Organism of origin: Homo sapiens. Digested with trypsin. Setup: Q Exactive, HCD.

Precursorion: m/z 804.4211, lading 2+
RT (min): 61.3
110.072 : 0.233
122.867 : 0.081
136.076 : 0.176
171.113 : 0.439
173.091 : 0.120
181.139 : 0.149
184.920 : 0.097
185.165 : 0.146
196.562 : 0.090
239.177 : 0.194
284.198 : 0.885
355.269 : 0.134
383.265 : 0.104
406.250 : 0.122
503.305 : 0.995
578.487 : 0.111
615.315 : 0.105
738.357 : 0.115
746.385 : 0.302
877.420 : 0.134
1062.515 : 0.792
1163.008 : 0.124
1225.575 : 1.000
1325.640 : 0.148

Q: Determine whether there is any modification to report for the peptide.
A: Yes. On the peptide: a heavy SILAC label on R15.

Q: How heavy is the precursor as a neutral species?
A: The m/z less the proton mass (1.00728), all multiplied by 2, is 1606.828 Da.

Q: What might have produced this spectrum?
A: VALVYGQMNEPPGAR(+6.02), confident

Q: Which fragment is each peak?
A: 136.076 imm Y | 171.113 b2 | 181.139 y1 | 284.198 b3 | 355.269 a4 | 383.265 b4 | 406.250 y4 | 503.305 y5 | 615.315 y6-NH3 | 746.385 y7 | 877.420 y8 | 1062.515 y10 | 1225.575 y11

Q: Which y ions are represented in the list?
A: y1, y4, y5, y7, y8, y10 and y11.